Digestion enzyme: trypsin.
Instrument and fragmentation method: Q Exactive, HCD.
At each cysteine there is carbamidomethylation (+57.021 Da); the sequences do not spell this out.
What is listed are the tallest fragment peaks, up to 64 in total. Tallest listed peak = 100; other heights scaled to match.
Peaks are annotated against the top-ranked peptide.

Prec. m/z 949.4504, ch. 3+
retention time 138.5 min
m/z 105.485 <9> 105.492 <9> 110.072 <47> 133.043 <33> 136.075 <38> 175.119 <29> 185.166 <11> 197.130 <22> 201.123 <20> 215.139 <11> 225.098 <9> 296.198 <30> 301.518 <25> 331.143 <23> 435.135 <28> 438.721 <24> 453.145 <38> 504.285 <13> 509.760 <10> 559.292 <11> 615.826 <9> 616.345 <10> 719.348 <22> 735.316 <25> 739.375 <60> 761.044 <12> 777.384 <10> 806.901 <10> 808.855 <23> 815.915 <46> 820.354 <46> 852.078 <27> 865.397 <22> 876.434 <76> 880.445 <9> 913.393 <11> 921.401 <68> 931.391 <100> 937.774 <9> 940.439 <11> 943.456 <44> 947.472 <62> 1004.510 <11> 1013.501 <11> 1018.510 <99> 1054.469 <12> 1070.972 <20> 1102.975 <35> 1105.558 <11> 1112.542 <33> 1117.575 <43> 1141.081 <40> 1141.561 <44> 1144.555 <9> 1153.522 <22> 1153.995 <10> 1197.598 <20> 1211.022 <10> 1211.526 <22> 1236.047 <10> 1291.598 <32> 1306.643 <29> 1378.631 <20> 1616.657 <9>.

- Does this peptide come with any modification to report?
  No reportable modification.

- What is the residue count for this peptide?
  Peptide length = 25 residues.

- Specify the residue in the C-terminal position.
  Arginine, i.e. R.

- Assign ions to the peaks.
  175.12 is y1 +R, 739.38 is y6, 876.43 is y7 +H, 438.72 is y7²⁺, 947.47 is y8 +A, 1018.51 is y9 +A, 509.76 is y9²⁺, 1117.58 is y10 +V, 559.29 is y10²⁺, 615.83 is y11²⁺ +L, 815.92 is y15²⁺, 880.45 is y16²⁺ +E, 1013.50 is y18²⁺ +HE, 1112.54 is y20²⁺ +PT, 1141.08 is y21²⁺ +G, 1197.60 is y22²⁺ +L, 453.15 is b3 +EYC, 808.86 is b14²⁺, 865.40 is b15²⁺ +L, 1004.51 is y18-H2O²⁺, 435.14 is b3-H2O, 735.32 is b13-H2O²⁺, 943.46 is prec-H2O³⁺, 201.12 is VT internal, 225.10 is HS internal, 331.14 is CLG internal, 110.07 is Imm-H, 133.04 is Imm-C(cam), 136.08 is Imm-Y

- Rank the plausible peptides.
  EYCLGPTHEEAVTELVAAHSNLSYR (near certain)

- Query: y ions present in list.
  y1, y6, y7, y8, y9, y10, y11, y15, y16, y18, y20, y21 and y22.

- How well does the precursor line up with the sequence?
  The error is -1.7 ppm relative to the theoretical m/z of 949.4520.